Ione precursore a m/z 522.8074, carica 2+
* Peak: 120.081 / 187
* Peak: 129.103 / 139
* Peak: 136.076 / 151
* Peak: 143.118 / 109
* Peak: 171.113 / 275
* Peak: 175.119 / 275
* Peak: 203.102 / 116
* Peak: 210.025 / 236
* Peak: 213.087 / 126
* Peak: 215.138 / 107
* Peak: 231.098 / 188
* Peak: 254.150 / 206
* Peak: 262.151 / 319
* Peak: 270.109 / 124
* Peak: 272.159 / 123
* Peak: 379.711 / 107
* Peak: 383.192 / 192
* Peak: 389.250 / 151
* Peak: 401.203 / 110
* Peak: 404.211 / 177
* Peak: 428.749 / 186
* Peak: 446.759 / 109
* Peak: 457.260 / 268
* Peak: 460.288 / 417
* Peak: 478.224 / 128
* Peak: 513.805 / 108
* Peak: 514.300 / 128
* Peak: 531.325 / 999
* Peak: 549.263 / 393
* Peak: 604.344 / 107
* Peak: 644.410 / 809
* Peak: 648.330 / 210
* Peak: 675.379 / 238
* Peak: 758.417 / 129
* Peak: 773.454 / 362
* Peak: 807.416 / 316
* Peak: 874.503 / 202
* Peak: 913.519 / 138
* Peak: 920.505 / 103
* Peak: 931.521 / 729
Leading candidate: IGTELAATIR
Estimated probability: 0.99
Not ruled out: nothing close
Backbone bonds with an ion: 8 of 9; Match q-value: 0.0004; Measured neutral mass: 1043.600 Da; Stretches of unproven order: T8-I9
What each peak is: 143.118 -> a2, 171.113 -> b2, 175.119 -> y1, 203.102 -> internal TE-CO, 213.087 -> internal TE-H2O, 215.138 -> internal TI, 231.098 -> internal TE, 254.150 -> b3-H2O, 272.159 -> b3, 383.192 -> b4-H2O, 389.250 -> y3, 401.203 -> b4, 428.749 -> y8-H2O++, 457.260 -> y9-H2O++, 460.288 -> y4, 513.805 -> precursor-H2O++, 531.325 -> y5, 644.410 -> y6, 773.454 -> y7, 874.503 -> y8, 913.519 -> y9-H2O, 931.521 -> y9

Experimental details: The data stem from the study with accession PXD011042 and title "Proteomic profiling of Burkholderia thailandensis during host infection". The study covers Homo sapiens and Burkholderia thailandensis. Conditions of this sample: extract: total lysate (input); fraction: gel band 10. Peptides were generated by digestion with trypsin. Instrument | Q Exactive.